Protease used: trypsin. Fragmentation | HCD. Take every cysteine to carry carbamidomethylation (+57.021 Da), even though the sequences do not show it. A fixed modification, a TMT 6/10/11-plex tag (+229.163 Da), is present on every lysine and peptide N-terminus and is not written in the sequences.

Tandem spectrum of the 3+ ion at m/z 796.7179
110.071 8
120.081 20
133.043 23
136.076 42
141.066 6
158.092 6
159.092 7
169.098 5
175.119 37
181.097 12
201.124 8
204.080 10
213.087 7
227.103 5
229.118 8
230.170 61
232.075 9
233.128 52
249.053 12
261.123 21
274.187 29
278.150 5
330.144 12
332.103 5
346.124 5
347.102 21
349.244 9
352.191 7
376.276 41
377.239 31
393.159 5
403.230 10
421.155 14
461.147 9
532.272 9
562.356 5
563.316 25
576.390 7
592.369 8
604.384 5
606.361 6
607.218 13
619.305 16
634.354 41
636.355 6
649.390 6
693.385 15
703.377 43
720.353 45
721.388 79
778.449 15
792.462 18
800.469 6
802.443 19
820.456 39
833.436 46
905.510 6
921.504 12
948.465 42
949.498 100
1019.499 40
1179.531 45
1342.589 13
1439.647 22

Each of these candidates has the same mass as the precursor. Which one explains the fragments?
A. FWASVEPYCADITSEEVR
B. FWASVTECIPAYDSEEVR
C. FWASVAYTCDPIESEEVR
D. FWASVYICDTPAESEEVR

Select A (FWASVEPYCADITSEEVR). For the b and y ions, the match counts are 18 for A, 11 for B, 10 for C and 10 for D.

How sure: secure
Assignments: 175.119 y1; 274.187 y2; 403.230 y3; 532.272 y4; 619.305 y5; 720.353 y6; 833.436 y7; 948.465 y8; 1019.499 y9; 1179.531 y10; 1342.589 y11; 1439.647 y12; 377.239 b1; 563.316 b2; 634.354 b3; 721.388 b4; 820.456 b5; 949.498 b6; 158.092 y1-NH3; 703.377 b4-H2O; 802.443 b5-H2O; 349.244 a1; 606.361 a3; 792.462 a5; 921.504 a6; 201.124 int VE-CO; 204.080 int CA-CO; 227.103 int EP; 229.118 int VE; 232.075 int CA; 233.128 int PY-CO; 261.123 int PY; 346.124 int SEE; 347.102 int CAD; 421.155 int PYC; 607.218 int PYCAD; 120.081 imm(F); 133.043 imm(C(cam)); 136.076 imm(Y); 159.092 imm(W); 230.170 whole tag